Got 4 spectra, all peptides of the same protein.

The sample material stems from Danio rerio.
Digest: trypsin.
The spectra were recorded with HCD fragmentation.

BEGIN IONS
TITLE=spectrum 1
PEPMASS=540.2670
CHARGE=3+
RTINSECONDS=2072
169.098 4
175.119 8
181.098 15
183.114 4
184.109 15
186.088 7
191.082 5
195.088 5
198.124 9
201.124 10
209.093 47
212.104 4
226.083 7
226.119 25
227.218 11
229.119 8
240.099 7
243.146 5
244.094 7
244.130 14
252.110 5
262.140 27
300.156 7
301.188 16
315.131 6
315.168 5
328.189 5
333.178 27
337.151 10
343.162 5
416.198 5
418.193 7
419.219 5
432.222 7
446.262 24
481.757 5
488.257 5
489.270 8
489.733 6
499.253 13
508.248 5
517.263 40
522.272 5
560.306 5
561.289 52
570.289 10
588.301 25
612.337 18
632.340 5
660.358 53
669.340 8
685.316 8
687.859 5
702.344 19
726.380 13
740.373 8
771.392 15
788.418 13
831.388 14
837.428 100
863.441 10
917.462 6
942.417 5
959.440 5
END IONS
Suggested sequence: KDSSVANEQVDLADK
Confidence: very likely
Lower-ranked matches: none
Interpreted peaks:
y6 660.36
y5 561.29
b5 517.26
y3 333.18
y2 262.14
b6 588.30
b2-H2O 226.12
y4 446.26
b7 702.34
y7-NH3 771.39
b2 244.13
b8 831.39
b5-H2O 499.25
y7 788.42
internal DL-CO 201.12
b6-H2O 570.29
a5 489.27
b7-NH3 685.32
internal DL 229.12
internal NE-H2O 226.08
b4 418.19
internal DLA 300.16
internal NE 244.09
internal AN 186.09
internal ANE 315.13
y8 917.46
b7-NH3^2+ 343.16
b9-NH3 942.42
b9 959.44
b8^2+ 416.20
internal VDL 328.19
a6 560.31
y3-H2O 315.17
Looks chimeric with: EPQTTVVHNPVDGPK (3+, m/z 539.95): y3 301.19, y6 612.34, y7 726.38, y8 863.44

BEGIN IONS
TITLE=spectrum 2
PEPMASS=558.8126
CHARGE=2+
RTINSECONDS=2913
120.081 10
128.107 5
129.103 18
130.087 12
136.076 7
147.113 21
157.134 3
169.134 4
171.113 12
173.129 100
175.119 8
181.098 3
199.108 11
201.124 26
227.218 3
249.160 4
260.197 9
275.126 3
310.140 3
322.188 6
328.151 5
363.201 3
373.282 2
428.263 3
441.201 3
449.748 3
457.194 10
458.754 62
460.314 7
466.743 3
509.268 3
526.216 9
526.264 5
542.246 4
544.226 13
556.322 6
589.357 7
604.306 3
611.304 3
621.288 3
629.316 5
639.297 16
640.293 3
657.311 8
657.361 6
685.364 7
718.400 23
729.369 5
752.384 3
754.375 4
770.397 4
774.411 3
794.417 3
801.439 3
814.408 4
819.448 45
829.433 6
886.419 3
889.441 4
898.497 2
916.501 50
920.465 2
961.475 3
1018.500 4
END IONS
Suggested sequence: TVPTEESIIK
Confidence: near certain
Lower-ranked matches: none
Interpreted peaks:
a2 173.13
y8^2+ 458.75
y8 916.50
y7 819.45
b2 201.12
y6 718.40
y1 147.11
y1-H2O 129.10
b6-H2O 639.30
internal PTEES 544.23
internal PT-CO 171.11
y1-NH3 130.09
internal PT 199.11
internal PTEE 457.19
y2 260.20
b6 657.31
y4 460.31
y5 589.36
a6 629.32
internal PTE 328.15
internal PT-H2O 181.10
internal PTE-H2O 310.14
y7-H2O 801.44
y8-H2O^2+ 449.75
y3 373.28
y8-H2O 898.50

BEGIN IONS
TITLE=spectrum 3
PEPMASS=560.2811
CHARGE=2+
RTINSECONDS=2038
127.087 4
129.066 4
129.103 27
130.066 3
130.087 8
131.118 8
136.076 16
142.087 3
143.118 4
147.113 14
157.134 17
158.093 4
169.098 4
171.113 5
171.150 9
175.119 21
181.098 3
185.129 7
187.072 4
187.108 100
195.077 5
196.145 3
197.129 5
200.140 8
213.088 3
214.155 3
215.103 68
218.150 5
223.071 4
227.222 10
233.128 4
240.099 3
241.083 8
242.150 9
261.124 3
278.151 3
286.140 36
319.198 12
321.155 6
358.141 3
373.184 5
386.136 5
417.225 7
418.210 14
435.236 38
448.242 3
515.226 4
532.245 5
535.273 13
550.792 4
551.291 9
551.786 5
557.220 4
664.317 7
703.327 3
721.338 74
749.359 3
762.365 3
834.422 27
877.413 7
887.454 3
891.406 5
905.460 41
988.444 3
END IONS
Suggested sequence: DVALGESETAK
Confidence: near certain
Lower-ranked matches: none
Interpreted peaks:
a2 187.11
y7 721.34
b2 215.10
y9 905.46
b3 286.14
y8 834.42
y1-H2O 129.10
internal AL-CO 157.13
y1 147.11
y5 535.27
y3 319.20
internal ALG 242.15
y2-H2O 200.14
y1-NH3 130.09
y6 664.32
internal AL 185.13
y2 218.15
internal VA 171.11
internal VA-CO 143.12
internal GE 187.07
y4 448.24
y7-H2O 703.33
y9-H2O 887.45

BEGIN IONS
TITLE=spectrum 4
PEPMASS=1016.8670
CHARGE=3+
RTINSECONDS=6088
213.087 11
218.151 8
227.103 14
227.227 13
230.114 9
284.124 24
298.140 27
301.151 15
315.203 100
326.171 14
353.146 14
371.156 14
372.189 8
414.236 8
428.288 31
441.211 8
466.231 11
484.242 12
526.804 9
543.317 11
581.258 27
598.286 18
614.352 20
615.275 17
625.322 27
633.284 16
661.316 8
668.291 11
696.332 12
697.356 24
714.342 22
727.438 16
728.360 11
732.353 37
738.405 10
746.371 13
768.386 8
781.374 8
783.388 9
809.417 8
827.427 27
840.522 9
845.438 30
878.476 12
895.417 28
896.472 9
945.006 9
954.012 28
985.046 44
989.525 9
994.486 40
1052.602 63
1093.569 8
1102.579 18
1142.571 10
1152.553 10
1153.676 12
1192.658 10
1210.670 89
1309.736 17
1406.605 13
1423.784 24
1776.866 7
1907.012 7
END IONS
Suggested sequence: VSSSATQAIPEAPGESLNVGTPDIIADIPAK
Confidence: near certain
Lower-ranked matches: none
Interpreted peaks:
y3 315.20
y12 1210.67
y10 1052.60
b8 732.35
y4 428.29
b9 845.44
y19^2+ 954.01
internal PEA 298.14
internal PDIIAD 625.32
b9-H2O 827.43
internal PEAPGE 581.26
y14 1423.78
internal PGE 284.12
b8-H2O 714.34
y6 614.35
y22^2+ 1102.58
internal PGESLN 598.29
y13 1309.74
y7 727.44
internal ATQ 301.15
internal PGES 371.16
internal PE 227.10
internal PDI 326.17
internal PGESL 484.24
internal PD 213.09
y5 543.32
y12-H2O 1192.66
b12 1142.57
internal TQ 230.11
y8 840.52
y20^2+ 989.53
y10^2+ 526.80
y19-H2O^2+ 945.01
y18-H2O^2+ 896.47
y22-H2O^2+ 1093.57
y2 218.15
internal ATQA 372.19
internal TQAI 414.24
b7 661.32
y19 1907.01

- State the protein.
  NADH dehydrogenase [ubiquinone] flavoprotein 3, mitochondrial isoform X1 (ndufv3, A0A8M3BCF6).

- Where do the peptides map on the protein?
  DVALGESETAK (86-96), KDSSVANEQVDLADK (193-207), VSSSATQAIPEAPGESLNVGTPDIIADIPAK (341-371), TVPTEESIIK (375-384).

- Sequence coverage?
  In residues: 67 of 516, or 13%.